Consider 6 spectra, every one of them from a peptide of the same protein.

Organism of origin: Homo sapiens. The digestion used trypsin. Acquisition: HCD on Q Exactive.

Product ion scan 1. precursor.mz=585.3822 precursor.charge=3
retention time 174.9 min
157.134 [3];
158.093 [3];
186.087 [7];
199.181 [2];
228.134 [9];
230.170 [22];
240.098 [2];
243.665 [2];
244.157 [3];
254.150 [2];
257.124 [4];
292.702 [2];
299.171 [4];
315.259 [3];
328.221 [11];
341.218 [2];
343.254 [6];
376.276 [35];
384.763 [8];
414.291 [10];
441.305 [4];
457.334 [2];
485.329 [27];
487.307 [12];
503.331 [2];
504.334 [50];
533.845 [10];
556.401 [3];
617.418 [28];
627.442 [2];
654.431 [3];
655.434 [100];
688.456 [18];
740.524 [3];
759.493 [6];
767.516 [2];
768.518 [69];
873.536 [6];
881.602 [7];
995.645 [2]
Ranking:
* (tmt)-LAAVALINAAIQK(tmt)	99%
Peak labels: {"158.093": "internal NA-CO", "186.087": "internal NA", "228.134": "internal IN", "230.170": "whole tag", "244.157": "y(2)-NH3++", "257.124": "internal NAA", "299.171": "internal INA", "315.259": "a(1)", "341.218": "internal LIN", "343.254": "b(1)", "376.276": "y(1)", "414.291": "b(2)", "457.334": "a(3)", "485.329": "b(3)", "487.307": "y(2)-NH3", "504.334": "y(2)", "617.418": "y(3)", "627.442": "a(5)", "655.434": "b(5)", "688.456": "y(4)", "740.524": "a(6)", "759.493": "y(5)", "768.518": "b(6)", "873.536": "y(6)", "881.602": "b(7)", "995.645": "b(8)"}

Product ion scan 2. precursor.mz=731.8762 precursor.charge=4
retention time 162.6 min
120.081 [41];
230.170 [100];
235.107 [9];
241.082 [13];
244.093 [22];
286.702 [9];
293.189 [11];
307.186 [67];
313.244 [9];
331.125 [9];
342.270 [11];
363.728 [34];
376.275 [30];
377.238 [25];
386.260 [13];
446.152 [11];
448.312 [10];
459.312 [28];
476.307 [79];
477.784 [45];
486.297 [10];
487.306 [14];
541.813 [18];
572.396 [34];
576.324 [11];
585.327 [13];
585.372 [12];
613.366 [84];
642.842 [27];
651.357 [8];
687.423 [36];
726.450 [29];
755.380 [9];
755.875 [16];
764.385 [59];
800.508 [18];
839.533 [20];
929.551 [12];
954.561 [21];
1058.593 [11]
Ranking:
* (tmt)-FVHLLDQSDQDFQEELDLM(ox)K(tmt)	99%
Peak labels: {"120.081": "imm. F", "230.170": "whole tag", "244.093": "internal DQ", "307.186": "b(3)++", "331.125": "internal DQS", "363.728": "b(4)++", "376.275": "y(1)", "377.238": "b(1)", "446.152": "internal DQSD", "448.312": "a(2)", "459.312": "y(2)-CH4SO", "476.307": "b(2)", "477.784": "b(6)++", "541.813": "b(7)++", "572.396": "y(3)-CH4SO", "576.324": "b(8)-H2O++", "585.327": "b(8)++", "585.372": "a(3)", "613.366": "b(3)", "642.842": "b(9)++", "687.423": "y(4)-CH4SO", "726.450": "b(4)", "755.380": "b(11)-H2O++", "755.875": "b(11)-NH3++", "764.385": "b(11)++", "800.508": "y(5)-CH4SO", "839.533": "b(5)", "929.551": "y(6)-CH4SO", "954.561": "b(6)", "1058.593": "y(7)-CH4SO"}

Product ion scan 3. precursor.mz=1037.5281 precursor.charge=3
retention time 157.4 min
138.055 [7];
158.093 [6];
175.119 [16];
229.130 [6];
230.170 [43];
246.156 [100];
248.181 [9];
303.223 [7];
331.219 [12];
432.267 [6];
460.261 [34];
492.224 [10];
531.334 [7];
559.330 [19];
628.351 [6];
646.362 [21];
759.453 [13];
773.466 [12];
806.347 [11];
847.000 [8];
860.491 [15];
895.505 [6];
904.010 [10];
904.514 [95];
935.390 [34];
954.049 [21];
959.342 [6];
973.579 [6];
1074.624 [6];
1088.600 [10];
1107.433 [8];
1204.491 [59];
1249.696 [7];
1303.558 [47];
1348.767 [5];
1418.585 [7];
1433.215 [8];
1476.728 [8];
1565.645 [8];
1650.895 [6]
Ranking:
* (tmt)-TEVSLTLTNK(tmt)FDVPGDENAEMDAR	99%
Peak labels: {"158.093": "y(1)-NH3", "175.119": "y(1)", "229.130": "y(2)-NH3", "230.170": "whole tag", "246.156": "y(2)", "303.223": "a(1)", "331.219": "b(1)", "432.267": "a(2)", "460.261": "b(2)", "492.224": "y(4)", "531.334": "a(3)", "559.330": "b(3)", "628.351": "b(4)-H2O", "646.362": "b(4)", "759.453": "b(5)", "773.466": "b(10)++", "806.347": "y(7)", "847.000": "b(11)++", "860.491": "b(6)", "895.505": "b(12)-H2O++", "904.514": "b(12)++", "935.390": "y(8)", "954.049": "b(13)++", "973.579": "b(7)", "1074.624": "b(8)", "1088.600": "b(16)++", "1107.433": "y(10)", "1204.491": "y(11)", "1303.558": "y(12)", "1418.585": "y(13)", "1433.215": "b(22)++", "1565.645": "y(14)"}

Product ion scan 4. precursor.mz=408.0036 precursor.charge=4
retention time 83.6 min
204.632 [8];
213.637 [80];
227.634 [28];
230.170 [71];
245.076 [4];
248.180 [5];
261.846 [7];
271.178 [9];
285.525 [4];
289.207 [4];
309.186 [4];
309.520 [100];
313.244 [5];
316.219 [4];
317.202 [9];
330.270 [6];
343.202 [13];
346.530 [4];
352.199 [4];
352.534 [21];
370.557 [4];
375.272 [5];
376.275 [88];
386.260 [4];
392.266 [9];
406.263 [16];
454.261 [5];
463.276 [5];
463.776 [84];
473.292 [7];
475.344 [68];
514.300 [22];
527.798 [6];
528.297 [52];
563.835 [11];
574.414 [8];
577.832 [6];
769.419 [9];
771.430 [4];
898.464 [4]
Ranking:
* (tmt)-SHK(tmt)DEVVK(tmt)	99%
Peak labels: {"227.634": "b(2)++", "230.170": "whole tag", "245.076": "internal DE", "271.178": "b(3)+++", "289.207": "a(1)", "309.520": "b(4)+++", "317.202": "b(1)", "352.534": "b(5)+++", "376.275": "y(1)", "406.263": "b(3)++", "454.261": "b(2)", "463.776": "b(4)++", "473.292": "internal K(tmt)D", "475.344": "y(2)", "528.297": "b(5)++", "574.414": "y(3)", "577.832": "b(6)++"}

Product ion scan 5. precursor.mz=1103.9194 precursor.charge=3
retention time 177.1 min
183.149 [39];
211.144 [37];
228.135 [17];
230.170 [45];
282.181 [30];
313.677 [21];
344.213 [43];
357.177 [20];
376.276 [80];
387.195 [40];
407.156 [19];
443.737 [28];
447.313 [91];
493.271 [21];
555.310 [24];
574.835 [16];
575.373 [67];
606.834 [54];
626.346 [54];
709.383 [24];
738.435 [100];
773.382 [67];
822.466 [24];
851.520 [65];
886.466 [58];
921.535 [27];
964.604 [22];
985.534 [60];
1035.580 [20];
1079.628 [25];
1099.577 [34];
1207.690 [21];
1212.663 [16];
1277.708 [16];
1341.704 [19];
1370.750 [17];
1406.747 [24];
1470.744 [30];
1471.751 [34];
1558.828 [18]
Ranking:
* (tmt)-NPNAM(ox)LVNLEEPLASTYQDILYQAK(tmt)	99%
Peak labels: {"183.149": "internal PL-CO", "211.144": "internal PL", "228.135": "internal NL", "230.170": "whole tag", "282.181": "internal PLA", "344.213": "b(1)", "357.177": "internal NLE", "376.276": "y(1)", "407.156": "internal YQD", "447.313": "y(2)", "555.310": "b(3)", "575.373": "y(3)", "626.346": "b(4)", "709.383": "b(5)-CH4SO", "738.435": "y(4)", "773.382": "b(5)", "822.466": "b(6)-CH4SO", "851.520": "y(5)", "886.466": "b(6)", "921.535": "b(7)-CH4SO", "964.604": "y(6)", "985.534": "b(7)", "1035.580": "b(8)-CH4SO", "1079.628": "y(7)", "1099.577": "b(8)", "1207.690": "y(8)", "1212.663": "b(9)", "1277.708": "b(10)-CH4SO", "1341.704": "b(10)", "1370.750": "y(9)", "1406.747": "b(11)-CH4SO", "1470.744": "b(11)", "1471.751": "b(11) isotope", "1558.828": "y(11)"}

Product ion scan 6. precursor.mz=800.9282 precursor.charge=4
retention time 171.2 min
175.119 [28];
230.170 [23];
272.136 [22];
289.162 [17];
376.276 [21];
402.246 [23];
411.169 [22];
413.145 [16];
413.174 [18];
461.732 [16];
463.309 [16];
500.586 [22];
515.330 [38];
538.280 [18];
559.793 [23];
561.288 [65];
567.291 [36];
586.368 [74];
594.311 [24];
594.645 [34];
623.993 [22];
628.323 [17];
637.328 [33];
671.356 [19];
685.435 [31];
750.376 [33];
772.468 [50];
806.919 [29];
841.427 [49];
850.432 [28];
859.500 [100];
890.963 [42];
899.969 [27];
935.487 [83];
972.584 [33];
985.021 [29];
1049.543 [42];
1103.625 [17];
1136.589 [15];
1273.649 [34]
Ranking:
* (tmt)-QSPEHNLTHPELSVAVEMLSSVALINR	99%
Peak labels: {"175.119": "y(1)", "230.170": "whole tag", "272.136": "y(2)-NH3", "289.162": "y(2)", "402.246": "y(3)", "461.732": "b(6)++", "500.586": "b(11)+++", "515.330": "y(4)", "538.280": "b(12)+++", "559.793": "b(8)-H2O++", "567.291": "b(13)+++", "586.368": "y(5)", "623.993": "b(15)+++", "628.323": "b(9)-H2O++", "637.328": "b(9)++", "671.356": "b(4)", "685.435": "y(6)", "750.376": "b(11)++", "772.468": "y(7)", "806.919": "b(12)++", "841.427": "b(13)-H2O++", "850.432": "b(13)++", "859.500": "y(8)", "890.963": "b(14)-H2O++", "899.969": "b(14)++", "935.487": "b(15)++", "972.584": "y(9)", "985.021": "b(16)++", "1049.543": "b(17)++", "1103.625": "y(10)", "1136.589": "b(8)", "1273.649": "b(9)"}

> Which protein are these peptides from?
Ras GTPase-activating-like protein IQGAP1 (IQGAP1, P46940).